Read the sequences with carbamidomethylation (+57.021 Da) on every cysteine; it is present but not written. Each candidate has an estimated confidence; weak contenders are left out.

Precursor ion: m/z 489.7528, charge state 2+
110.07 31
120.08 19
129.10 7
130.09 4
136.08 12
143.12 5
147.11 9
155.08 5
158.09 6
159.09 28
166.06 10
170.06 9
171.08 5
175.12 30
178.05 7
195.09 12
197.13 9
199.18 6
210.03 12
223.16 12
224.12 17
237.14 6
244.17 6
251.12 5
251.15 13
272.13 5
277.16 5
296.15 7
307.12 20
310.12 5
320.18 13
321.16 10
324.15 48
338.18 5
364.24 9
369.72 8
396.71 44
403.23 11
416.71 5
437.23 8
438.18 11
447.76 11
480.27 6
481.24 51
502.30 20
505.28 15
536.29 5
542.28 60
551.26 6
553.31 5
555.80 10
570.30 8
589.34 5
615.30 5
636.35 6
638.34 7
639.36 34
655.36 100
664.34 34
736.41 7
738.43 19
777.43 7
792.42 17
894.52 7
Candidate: WHLGFYR (confidence 98%)
Formula: C49H63N13O9; Precursor error: +4.0 ppm; Neutral mass: 977.491 Da; Residues whose order the peaks leave open: G4-F5
Matched peaks: 655.36 -> y5 | 542.28 -> y4 | 481.24 -> parent-NH3²⁺ | 324.15 -> b2 | 396.71 -> y6²⁺ | 110.07 -> H immonium | 175.12 -> y1 | 159.09 -> W immonium | 120.08 -> F immonium | 792.42 -> y6 | 251.15 -> internal HL | 223.16 -> internal HL-CO | 136.08 -> Y immonium | 321.16 -> y2-NH3 | 437.23 -> b3 | 296.15 -> a2 | 158.09 -> y1-NH3 | 338.18 -> y2

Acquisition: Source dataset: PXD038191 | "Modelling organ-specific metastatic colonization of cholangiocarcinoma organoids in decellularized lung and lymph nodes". The analysed material came from Homo sapiens. The sample: material: decellularized lung tissue. Enzyme used for proteolysis: trypsin. Acquisition details: instrument Orbitrap Fusion Lumos, fragmentation HCD.